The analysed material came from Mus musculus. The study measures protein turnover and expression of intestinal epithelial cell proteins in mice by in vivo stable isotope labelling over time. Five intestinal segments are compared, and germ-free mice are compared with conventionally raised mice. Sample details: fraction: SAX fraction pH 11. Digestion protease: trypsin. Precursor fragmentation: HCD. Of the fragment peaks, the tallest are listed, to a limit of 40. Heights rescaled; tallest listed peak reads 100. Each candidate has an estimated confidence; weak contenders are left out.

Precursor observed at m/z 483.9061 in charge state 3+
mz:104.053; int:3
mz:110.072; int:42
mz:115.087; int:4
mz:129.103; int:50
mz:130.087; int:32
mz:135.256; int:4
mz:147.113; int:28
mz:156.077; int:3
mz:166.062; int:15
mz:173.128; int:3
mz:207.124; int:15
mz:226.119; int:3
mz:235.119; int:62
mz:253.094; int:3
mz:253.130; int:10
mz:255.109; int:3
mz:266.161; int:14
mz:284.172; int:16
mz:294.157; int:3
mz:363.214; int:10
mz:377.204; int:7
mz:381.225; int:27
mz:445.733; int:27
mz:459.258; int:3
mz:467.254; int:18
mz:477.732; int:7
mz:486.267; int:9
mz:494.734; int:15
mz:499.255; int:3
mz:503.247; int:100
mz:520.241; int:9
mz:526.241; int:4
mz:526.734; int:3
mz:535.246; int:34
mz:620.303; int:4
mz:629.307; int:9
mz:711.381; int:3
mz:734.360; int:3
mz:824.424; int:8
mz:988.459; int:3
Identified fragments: {"129.103": "y1-H2O", "110.072": "immonium H", "535.246": "b8^2+", "130.087": "y1-NH3", "147.113": "y1", "381.225": "y3", "284.172": "y2", "266.161": "y2-H2O", "363.214": "y3-H2O", "477.732": "b7^2+", "526.241": "b8-H2O^2+", "255.109": "b2-NH3", "104.053": "immonium M", "526.734": "b8-NH3^2+"}
Interpretation: DREIM[Oxidation]RHDPHK
Match confidence: highly likely
Calculated monoisotopic mass: 1448.6943 Da; Explained intensity: 44%; Bonds covered: 4 of 10; Protein match: NADH dehydrogenase [ubiquinone] flavoprotein 1, mitochondrial (Ndufv1, Q91YT0); Location: 127-137; Stretches of unproven order: D1-H7